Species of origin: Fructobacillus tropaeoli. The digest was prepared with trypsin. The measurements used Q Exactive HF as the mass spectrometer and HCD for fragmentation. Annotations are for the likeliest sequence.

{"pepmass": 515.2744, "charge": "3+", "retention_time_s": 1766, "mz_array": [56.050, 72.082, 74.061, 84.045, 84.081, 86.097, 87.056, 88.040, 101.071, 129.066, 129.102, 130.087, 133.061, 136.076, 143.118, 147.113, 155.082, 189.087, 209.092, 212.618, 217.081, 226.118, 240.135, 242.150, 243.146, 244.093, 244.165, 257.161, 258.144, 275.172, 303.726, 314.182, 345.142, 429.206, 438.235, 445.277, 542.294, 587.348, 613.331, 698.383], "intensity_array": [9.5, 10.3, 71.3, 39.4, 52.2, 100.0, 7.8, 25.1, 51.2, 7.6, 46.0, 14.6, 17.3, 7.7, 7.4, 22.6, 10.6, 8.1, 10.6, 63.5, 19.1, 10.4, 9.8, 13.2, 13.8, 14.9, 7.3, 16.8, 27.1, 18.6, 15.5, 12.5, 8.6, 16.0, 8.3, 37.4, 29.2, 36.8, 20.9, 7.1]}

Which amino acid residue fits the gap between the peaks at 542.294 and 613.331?
The gap is 71.037, which matches alanine (A), residue mass 71.037.

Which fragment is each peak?
y1+ +K = 147.113, y1++ = 74.061, y2+ +Q = 275.172, y4+ +GL = 445.277, y6+ +AA = 587.348, b2+ +NK = 243.146, b3+ +A = 314.182, b4+ +D = 429.206, b5+ +I = 542.294, b6+ +A = 613.331, y1-H2O+ = 129.102, y1-NH3+ = 130.087, y2-H2O+ = 257.161, y2-NH3+ = 258.144, y7-NH3+ = 698.383, b2-NH3+ = 226.118, a1+ = 87.056, int AG = 129.066, int TD-CO = 189.087, int TD = 217.081, int LQ = 242.150, int DQ = 244.093, int TDQ = 345.142, immonium Q-NH3 = 84.045, immonium K-NH3 = 84.081, immonium L/I = 86.097, immonium D = 88.040, immonium Q = 101.071

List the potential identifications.
- NKADIATDQAAGLQK (0.99)

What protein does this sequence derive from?
Exopolysaccharide export protein/domain GumC/Wzc1 (GumC) (R53137_KAKDMLNK_00104, A0ABN9YNG7), residues 1415 to 1429.

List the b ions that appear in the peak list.
b2, b3, b4, b5 and b6.

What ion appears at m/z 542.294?
At m/z 542.294 the ion is b5+, which denotes the first 5 residues (NKADI), charge 1+.

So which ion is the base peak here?
The peak at m/z 86.097 is assigned to immonium L/I, which represents the immonium ion of leucine or isoleucine.